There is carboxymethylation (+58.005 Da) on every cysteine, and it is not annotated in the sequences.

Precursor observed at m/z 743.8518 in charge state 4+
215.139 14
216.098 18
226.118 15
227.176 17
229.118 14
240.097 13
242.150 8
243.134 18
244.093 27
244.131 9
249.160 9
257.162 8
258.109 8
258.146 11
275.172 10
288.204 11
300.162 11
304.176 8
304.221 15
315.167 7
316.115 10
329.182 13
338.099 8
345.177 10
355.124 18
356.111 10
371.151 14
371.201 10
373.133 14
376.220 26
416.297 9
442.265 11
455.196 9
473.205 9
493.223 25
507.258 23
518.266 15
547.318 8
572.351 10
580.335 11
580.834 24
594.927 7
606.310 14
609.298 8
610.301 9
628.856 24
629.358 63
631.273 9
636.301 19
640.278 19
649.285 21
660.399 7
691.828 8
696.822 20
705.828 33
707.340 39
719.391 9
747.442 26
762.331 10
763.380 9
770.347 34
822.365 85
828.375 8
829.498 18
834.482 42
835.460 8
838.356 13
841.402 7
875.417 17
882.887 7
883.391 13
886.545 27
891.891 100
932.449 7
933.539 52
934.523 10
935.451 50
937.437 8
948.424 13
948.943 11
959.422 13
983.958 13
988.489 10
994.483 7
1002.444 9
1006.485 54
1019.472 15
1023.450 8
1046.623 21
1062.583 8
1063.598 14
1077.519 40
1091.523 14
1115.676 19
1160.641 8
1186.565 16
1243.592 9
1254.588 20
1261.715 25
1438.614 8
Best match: KSEPSSPDHGSSTIEQDLAALDAEMTQK
Estimated confidence: 99%
Next best: none in contention
Modified residues: none
Calculated mass: 2971.3717 Da
Matched intensity: 42%
Protein match: 1-phosphatidylinositol 4,5-bisphosphate phosphodiesterase (PLCB1, U3EKX0)
Protein's organism: Callithrix jacchus
Measured neutral mass: 2971.378 Da
Order not fixed by the main ion series: K1-E3, P4-D8, H9-S11, S12-T13, Q16-D17, Q27-K28
Matched peaks: b17^2 = 891.891, y7 = 822.365, y9 = 1006.485, y8 = 935.451, y10 = 1077.519, y6 = 707.340, b15^2 = 770.347, b14^2 = 705.828, y3 = 376.220, y4 = 507.258, b13^2 = 649.285, b14-18^2 = 696.822, b13-18^2 = 640.278, y5 = 636.301, int. EQD-18 = 355.124, b20^2 = 1019.472, int. EQD = 373.133, b17-17^2 = 883.391, b18^2 = 948.424, b19^2 = 983.958, y2-17 = 258.146, b3 = 345.177, y9-18 = 988.489, int. DAE = 316.115, y2 = 275.172, y2-18 = 257.162, b8 = 828.375, y17^2 = 932.449, b17-18^2 = 882.887, b17^3 = 594.927
Looks chimeric with: GSVAGGAVYLVYDQELLGSSDK (3+), giving b3 = 244.131, b4 = 315.167, y5 = 493.223, y6 = 606.310, y7 = 719.391, y10 = 1091.523, y11 = 1254.588

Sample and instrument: Species listed for the study: Callithrix jacchus and Mus musculus. The study tracks how the protein composition of the postsynaptic density changes during brain development in mice (2 to 12 weeks) and common marmosets (0 to 24 months) using label-free proteomics of purified postsynaptic density fractions. This dataset holds a single marmoset brain run, so it supports no within-dataset comparison. The sample: health: normal; time: adult; extract: postsynaptic density fraction. Proteolysis: trypsin. The peptide ions were fragmented by HCD; the mass spectrometer was Q Exactive HF-X.